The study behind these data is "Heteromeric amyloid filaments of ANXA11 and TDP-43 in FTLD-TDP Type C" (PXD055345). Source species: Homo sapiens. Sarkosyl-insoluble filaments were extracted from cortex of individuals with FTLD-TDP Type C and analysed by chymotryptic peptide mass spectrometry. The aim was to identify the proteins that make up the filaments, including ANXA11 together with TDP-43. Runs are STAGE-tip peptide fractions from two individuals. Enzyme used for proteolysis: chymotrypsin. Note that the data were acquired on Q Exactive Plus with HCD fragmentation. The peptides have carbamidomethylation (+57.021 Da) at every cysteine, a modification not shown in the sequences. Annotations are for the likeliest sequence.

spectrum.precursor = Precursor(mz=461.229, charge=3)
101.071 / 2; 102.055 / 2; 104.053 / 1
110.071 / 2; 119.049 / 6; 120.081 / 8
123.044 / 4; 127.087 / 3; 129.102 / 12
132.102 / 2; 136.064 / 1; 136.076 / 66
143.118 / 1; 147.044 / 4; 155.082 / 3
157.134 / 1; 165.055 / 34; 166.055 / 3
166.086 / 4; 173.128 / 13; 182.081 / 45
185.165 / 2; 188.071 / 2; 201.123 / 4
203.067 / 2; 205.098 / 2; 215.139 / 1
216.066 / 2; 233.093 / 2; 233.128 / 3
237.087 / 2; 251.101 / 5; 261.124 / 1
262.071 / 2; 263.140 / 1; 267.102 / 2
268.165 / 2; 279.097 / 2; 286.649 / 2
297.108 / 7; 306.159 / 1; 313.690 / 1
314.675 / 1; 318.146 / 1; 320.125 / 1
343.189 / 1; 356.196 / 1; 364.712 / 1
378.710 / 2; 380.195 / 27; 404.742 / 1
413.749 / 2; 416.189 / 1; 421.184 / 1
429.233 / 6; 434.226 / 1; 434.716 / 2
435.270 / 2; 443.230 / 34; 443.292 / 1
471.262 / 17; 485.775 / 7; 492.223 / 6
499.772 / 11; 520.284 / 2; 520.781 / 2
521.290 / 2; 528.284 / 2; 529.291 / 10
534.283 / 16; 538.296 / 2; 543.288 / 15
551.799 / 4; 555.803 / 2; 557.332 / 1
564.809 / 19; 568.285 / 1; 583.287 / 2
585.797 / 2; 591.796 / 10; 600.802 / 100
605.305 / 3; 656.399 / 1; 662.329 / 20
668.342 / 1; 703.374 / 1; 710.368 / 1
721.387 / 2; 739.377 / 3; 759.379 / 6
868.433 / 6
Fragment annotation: [(182.081, "y1 +Y"), (297.108, "y2 +D"), (416.189, "b4"), (286.649, "b5++ +R"), (343.189, "b6++ +L"), (378.710, "b7++ +A"), (443.230, "b8++ +E"), (499.772, "b9++ +L"), (543.288, "b10++ +S"), (600.802, "b11++ +D"), (279.097, "y2-H2O"), (668.342, "b6-NH3"), (739.377, "b7-NH3"), (868.433, "b8-NH3"), (434.226, "b8-H2O++"), (434.716, "b8-NH3++"), (534.283, "b10-H2O++"), (591.796, "b11-H2O++"), (173.128, "internal-LS-CO"), (201.123, "internal-LS"), (203.067, "internal-SD"), (102.055, "imm E"), (136.076, "imm Y")]
Ranking:
1. GSDRRLAELSDY - very strong
PTMs: none | Chemical formula: C57H92N18O22 | Matched intensity: 55% | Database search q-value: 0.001 | Protein: RNA-binding protein 14 (RBM14, Q96PK6) | Residues: 603-614 | Species: Homo sapiens | Precursor neutral mass: 1380.665 Da | Order not shown by the fragments: G1-R4